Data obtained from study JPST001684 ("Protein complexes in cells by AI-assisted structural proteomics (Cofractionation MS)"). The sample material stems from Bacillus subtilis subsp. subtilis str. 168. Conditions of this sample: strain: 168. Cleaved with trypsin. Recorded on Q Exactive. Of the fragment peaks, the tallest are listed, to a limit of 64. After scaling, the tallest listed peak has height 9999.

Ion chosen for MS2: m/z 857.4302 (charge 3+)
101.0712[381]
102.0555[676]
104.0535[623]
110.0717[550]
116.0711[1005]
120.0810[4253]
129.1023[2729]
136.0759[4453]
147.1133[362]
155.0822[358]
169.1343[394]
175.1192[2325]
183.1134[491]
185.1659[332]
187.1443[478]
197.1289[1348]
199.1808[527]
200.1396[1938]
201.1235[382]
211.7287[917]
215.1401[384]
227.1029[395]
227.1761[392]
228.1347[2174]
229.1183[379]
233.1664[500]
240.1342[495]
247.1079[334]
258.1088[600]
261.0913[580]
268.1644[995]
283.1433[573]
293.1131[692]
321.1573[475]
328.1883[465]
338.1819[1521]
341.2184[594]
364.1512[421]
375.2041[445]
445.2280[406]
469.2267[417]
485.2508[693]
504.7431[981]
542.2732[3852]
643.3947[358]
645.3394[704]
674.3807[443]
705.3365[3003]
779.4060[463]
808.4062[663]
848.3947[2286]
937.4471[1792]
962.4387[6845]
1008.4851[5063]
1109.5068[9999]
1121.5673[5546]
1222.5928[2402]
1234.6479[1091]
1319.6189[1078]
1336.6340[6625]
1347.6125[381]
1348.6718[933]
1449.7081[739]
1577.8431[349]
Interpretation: KQGMSLYEALINLFNE[Methyl]YGFYR (fairly high)
Mods: methylation on E16 | Molecular formula: C120H176N28O33S | Precursor error: +0.5 ppm | Bond coverage: 16 of 20 | Protein match: Phosphoglucomutase (pgcA, P18159) | Protein positions: 435-455
Interpreted peaks: imm(Q) (101.0712); imm(E) (102.0555); imm(M) (104.0535); b2-H2O^2+ (120.0810); imm(Y) (136.0759); y1 (175.1192); int SL-H2O (183.1134); int LI-CO (199.1808); int IN-CO (200.1396); int SL (201.1235); int LI (227.1761); int IN (228.1347); b2-NH3 (240.1342); int NE[Methyl] (258.1088); int YE (293.1131); y2-NH3 (321.1573); y2 (338.1819); int LIN (341.2184); int YEA (364.1512); int NLF (375.2041); b4 (445.2280); b8^2+ (469.2267); y3 (485.2508); b9^2+ (504.7431); y4 (542.2732); b6 (645.3394); y5 (705.3365); b7 (808.4062); y6 (848.3947); b8 (937.4471); y7 (962.4387); b9 (1008.4851); y8 (1109.5068); b10 (1121.5673); y9 (1222.5928); b11 (1234.6479); y10-NH3 (1319.6189); y10 (1336.6340); y11 (1449.7081)